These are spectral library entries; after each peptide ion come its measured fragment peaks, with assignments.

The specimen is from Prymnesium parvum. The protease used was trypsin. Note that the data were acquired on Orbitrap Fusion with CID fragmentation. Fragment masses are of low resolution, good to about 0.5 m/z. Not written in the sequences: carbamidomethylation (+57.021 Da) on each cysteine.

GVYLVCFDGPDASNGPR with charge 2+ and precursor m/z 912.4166
- (301.1; 619)
- (329.2; 245) (y3+)
- (372.2; 222)
- (433.1; 296)
- (530.3; 197) (y5+)
- (532.3; 679) (b5+)
- (533.2; 196) (b5+ 13C)
- (618.1; 154)
- (692.4; 217) (b6+)
- (761.0; 206)
- (769.5; 270)
- (769.9; 343)
- (770.5; 170)
- (779.4; 427)
- (792.4; 205)
- (798.5; 174)
- (799.2; 193)
- (803.4; 154)
- (804.4; 187)
- (813.5; 228) (y8+)
- (816.4; 183)
- (821.3; 173) (b7-H2O+)
- (839.4; 314) (b7+)
- (840.6; 253)
- (850.5; 265)
- (862.9; 175)
- (870.4; 697) (y9+)
- (871.4; 648)
- (872.5; 215)
- (874.6; 187)
- (890.4; 160)
- (891.3; 155)
- (891.7; 205)
- (894.7; 282)
- (895.6; 811)
- (901.4; 348)
- (903.9; 466) (precursor-H2O++)
- (904.5; 689)
- (934.3; 235)
- (937.4; 163)
- (954.4; 233) (b8+)
- (955.3; 368)
- (955.7; 205)
- (985.6; 461) (y10+)
- (986.4; 444)
- (1038.9; 152)
- (1046.7; 203)
- (1090.3; 155)
- (1095.4; 210)
- (1132.5; 168) (y11+)
- (1133.7; 201)
- (1159.7; 220)
- (1199.7; 322)
- (1276.5; 150)
- (1292.6; 441) (y12+)
- (1293.5; 999)
- (1294.6; 260)
- (1295.5; 266)
- (1392.6; 524)
- (1506.6; 167)
- (1507.8; 250)
- (1524.7; 785)
- (1525.1; 153)
- (1525.7; 601)
How sure: firm

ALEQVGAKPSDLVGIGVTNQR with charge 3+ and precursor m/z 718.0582
- (259.1; 50)
- (303.2; 61) (y2+)
- (388.1; 224)
- (417.2; 455) (y3+)
- (422.7; 69) (y8++)
- (459.2; 407)
- (487.3; 104)
- (494.3; 64)
- (495.3; 58)
- (512.1; 64)
- (512.4; 47)
- (514.3; 77)
- (518.3; 475) (y4+)
- (519.5; 49) (y4+ 13C)
- (541.4; 117) (b5+)
- (571.4; 110) (y17+++)
- (586.6; 47) (y11++)
- (605.4; 114) (b12++)
- (613.4; 65)
- (617.4; 369) (y5+)
- (618.3; 73) (y5+ 13C)
- (633.4; 88)
- (654.9; 234) (b13++)
- (655.4; 65)
- (657.4; 60) (y6-NH3+)
- (658.4; 57)
- (669.4; 139) (b7+)
- (673.4; 91)
- (674.4; 999) (y6+)
- (675.4; 141) (y6+ 13C)
- (676.4; 150)
- (682.5; 100)
- (683.4; 181) (b14++)
- (684.0; 87)
- (700.4; 93)
- (708.8; 65)
- (709.4; 253)
- (726.4; 71)
- (739.9; 189) (b15++)
- (740.4; 112)
- (760.5; 218)
- (763.3; 55)
- (768.5; 362) (b16++)
- (769.0; 83)
- (787.5; 99) (y7+)
- (797.5; 110) (b8+)
- (806.6; 99) (y16++)
- (809.2; 47)
- (818.0; 261) (b17++)
- (818.5; 86)
- (844.5; 475) (y8+)
- (845.4; 101) (y8+ 13C)
- (868.5; 294) (b18++)
- (869.0; 173)
- (894.5; 92) (b9+)
- (925.5; 54)
- (930.6; 140)
- (940.5; 63)
- (1023.4; 82)
- (1031.6; 54)
- (1122.5; 48)
- (1214.5; 47)
- (1261.7; 81)
- (1308.7; 70) (b13+)
How sure: firm